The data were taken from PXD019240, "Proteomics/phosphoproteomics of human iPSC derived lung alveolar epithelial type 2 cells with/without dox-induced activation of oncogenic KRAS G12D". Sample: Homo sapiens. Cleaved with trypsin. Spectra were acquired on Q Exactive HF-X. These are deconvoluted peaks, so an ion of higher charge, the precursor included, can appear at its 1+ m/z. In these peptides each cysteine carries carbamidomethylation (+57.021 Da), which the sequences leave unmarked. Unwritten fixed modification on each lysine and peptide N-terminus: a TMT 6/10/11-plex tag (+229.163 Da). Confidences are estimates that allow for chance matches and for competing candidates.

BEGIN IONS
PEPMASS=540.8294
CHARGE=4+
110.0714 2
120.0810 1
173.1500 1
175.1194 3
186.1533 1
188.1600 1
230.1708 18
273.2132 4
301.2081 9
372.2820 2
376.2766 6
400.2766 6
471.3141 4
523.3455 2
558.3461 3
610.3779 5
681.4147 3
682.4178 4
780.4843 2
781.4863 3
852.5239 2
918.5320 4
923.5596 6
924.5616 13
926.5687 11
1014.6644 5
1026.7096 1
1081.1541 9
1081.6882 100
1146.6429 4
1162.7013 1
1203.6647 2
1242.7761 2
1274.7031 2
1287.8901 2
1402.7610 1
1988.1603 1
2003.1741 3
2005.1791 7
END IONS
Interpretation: KESDLN(deam)GAQIKLR (confidence 85%)
Modifications: deamidation on N6
Theoretical neutral mass: 2159.2883 Da
Explained intensity: 16%
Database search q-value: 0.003
Protein: Lamin-B1 (LMNB1, P20700)
Residues: 124-136
Marked peaks:
mz,ion
230.1708,cleaved tag
1014.6644,y7
918.5320,b4
1146.6429,b6
175.1194,y1
1203.6647,b7
1242.7761,y9
1274.7031,b8
1402.7610,b9